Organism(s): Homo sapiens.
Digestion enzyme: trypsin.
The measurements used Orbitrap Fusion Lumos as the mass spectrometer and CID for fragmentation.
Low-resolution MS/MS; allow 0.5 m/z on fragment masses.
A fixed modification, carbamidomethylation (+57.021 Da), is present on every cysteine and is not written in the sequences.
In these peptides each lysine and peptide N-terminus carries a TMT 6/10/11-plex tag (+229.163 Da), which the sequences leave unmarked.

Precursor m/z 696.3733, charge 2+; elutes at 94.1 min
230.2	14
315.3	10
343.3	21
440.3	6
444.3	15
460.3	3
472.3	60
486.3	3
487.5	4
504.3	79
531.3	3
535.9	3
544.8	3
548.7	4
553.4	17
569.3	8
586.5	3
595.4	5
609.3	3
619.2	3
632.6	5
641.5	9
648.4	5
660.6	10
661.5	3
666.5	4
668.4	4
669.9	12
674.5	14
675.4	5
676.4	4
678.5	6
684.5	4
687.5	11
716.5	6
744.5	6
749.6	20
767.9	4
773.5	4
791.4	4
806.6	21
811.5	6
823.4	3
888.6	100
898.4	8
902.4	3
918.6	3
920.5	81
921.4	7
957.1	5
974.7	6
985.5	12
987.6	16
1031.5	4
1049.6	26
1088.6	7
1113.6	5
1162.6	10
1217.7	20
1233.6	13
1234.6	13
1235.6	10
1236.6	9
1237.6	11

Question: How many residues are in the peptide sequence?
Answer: Residue count: 10.

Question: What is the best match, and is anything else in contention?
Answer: LEPFGDVTER (almost certain)

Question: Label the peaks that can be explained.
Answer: 888.6 [b6], 920.5 [y8], 504.3 [y4], 472.3 [b2], 1049.6 [y9], 343.3 [b1], 1217.7 [b9], 987.6 [b7], 444.3 [a2], 687.5 [precursor-H2O 2+], 315.3 [a1], 569.3 [b3], 1088.6 [b8], 921.4 [y8 M+1], 716.5 [b4], 1031.5 [y9-H2O], 773.5 [b5], 902.4 [y8-H2O], 486.3 [y4-H2O], 823.4 [y7]

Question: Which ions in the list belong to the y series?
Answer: y4, y7, y8 and y9.